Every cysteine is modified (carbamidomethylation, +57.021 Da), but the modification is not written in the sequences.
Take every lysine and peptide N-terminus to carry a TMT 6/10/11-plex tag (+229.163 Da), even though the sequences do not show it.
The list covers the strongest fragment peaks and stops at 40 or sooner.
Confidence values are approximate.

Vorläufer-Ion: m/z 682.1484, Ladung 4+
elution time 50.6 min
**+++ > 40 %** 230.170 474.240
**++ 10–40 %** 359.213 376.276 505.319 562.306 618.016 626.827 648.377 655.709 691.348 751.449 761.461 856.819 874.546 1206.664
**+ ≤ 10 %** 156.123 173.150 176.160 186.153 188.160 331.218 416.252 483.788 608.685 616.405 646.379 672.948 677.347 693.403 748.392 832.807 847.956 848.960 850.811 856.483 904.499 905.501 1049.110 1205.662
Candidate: EDKYEEEIKLLE(me)EK (90%)
Modifications: methylation on E12; Elemental formula: C112[13C]16H209N21[15N]4O38; Theoretical neutral mass: 2724.5609 Da; Intensity explained: 70%; Backbone bonds with an ion: 12 of 13; Source protein: Tropomyosin beta chain (Tpm2, P58774); Precursor neutral mass: 2724.564 Da; Residues the ladder does not order: Y4-E5
Annotated peaks:
* 230.170 = intact tag
* 331.218 = a1
* 359.213 = b1
* 376.276 = y1
* 416.252 = b3^2+
* 474.240 = b2
* 505.319 = y2
* 562.306 = b5^2+
* 616.405 = y6^2+
* 618.016 = b9^3+
* 626.827 = b6^2+
* 648.377 = y3
* 655.709 = b10^3+
* 672.948 = y7^2+
* 691.348 = b7^2+
* 693.403 = b11^3+
* 751.449 = y12^3+
* 761.461 = y4
* 874.546 = y5

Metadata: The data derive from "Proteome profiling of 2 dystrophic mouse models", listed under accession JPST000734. Species: Mus musculus. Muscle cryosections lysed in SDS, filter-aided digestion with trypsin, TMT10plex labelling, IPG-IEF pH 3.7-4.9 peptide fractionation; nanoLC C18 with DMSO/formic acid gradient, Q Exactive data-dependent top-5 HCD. Recorded for this sample: strain: C57BL/6 background; material: tibialis anterior muscle; health: mixed: healthy and Duchenne muscular dystrophy models; time: 80 weeks of age; multiplexed genotypes: wild type, mdx, mdx52 (3 mice each); fraction: IEF fraction 47. Peptides were produced with trypsin as the protease. Spectra from Q Exactive, fragmentation method HCD.